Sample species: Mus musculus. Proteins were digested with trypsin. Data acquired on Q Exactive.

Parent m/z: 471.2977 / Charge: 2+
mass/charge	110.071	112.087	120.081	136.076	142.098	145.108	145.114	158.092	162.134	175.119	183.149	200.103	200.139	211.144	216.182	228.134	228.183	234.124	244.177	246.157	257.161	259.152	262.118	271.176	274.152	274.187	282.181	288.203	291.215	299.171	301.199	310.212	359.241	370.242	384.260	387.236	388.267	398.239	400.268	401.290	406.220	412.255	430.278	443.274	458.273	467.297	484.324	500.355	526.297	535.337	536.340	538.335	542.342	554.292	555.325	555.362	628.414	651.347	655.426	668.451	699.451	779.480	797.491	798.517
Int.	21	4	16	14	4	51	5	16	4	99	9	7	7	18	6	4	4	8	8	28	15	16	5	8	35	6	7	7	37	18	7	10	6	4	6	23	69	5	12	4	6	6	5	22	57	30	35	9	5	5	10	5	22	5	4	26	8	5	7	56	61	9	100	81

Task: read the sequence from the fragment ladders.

The precursor's neutral mass is 940.581 Da, given m/z 471.2977 and charge 2+.

Starting from water plus a proton (19.018), the y series reads from the C-terminus:
y1 175.119: +156.101 = R
y2 274.187: +99.068 = V
y4 484.324: +210.137 = a gap that fits L/I + P (order open)
y5 555.362: +71.038 = A
y6 668.451: +113.089 = L/I
The gap from the last y ion to the whole peptide (MH+) is 273.14, which corresponds to E with the terminal +144.10

b ladder from the N-terminus, baseline proton = 1.007:
b1 274.152: +273.145 = E with the terminal +144.10
b2 387.236: +113.084 = L/I
b3 458.273: +71.037 = A
b4 555.325: +97.052 = P
Subtracting water and the last b ion from MH+: 368.25 = an unread stretch

The complement of y 274.187 lies 113.08 from b 555.325: L/I

The spectrum matches [+144.1021]-ELAPLVR, whose calculated mass is 940.583 Da. The steps do not tell L from I, so the letters chosen there are not shown by the ladders.

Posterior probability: 0.99
Peak annotations:
175.119	y1
458.273	b3
668.451	y6
145.108	cleaved tag
274.152	b1
484.324	y4
467.297	y4-NH3
246.157	a1
555.362	y5
387.236	b2
158.092	y1-NH3
257.161	y2-NH3
310.212	internal-PLV
282.181	internal-LAP
274.187	y2
359.241	a2
430.278	a3
538.335	y5-NH3
555.325	b4
112.087	imm R-NH3
370.242	y3-NH3